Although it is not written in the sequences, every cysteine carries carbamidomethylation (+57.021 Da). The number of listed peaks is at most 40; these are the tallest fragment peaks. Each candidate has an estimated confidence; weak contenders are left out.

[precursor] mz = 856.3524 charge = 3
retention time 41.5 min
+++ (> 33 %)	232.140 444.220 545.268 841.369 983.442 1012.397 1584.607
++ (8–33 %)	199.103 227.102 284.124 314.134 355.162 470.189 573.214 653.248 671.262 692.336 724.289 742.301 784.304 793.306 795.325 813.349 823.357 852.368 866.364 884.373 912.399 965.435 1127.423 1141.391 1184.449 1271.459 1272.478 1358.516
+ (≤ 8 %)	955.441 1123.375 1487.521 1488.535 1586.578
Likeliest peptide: AAPGEADGGSAVPESSGDCCFTPDGR - secure, 99%
Calculated monoisotopic mass: 2566.0336 Da
Matched intensity: 73%
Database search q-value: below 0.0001
Species: Sordaria macrospora
Annotation: 227.102 int PE, 232.140 y2, 284.124 int PGE, 314.134 int PES, 355.162 int APGE, 444.220 y4, 470.189 int PGEAD, 545.268 y5, 573.214 int PESSGD, 692.336 y6, 795.325 b10-H2O, 852.368 y7, 866.364 b11-H2O, 884.373 b11, 955.441 a12, 965.435 b12-H2O, 983.442 b12, 1012.397 y8, 1127.423 y9, 1184.449 y10, 1358.516 y12, 1584.607 y14

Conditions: Sample origin: Sordaria macrospora. Proteins were digested with trypsin.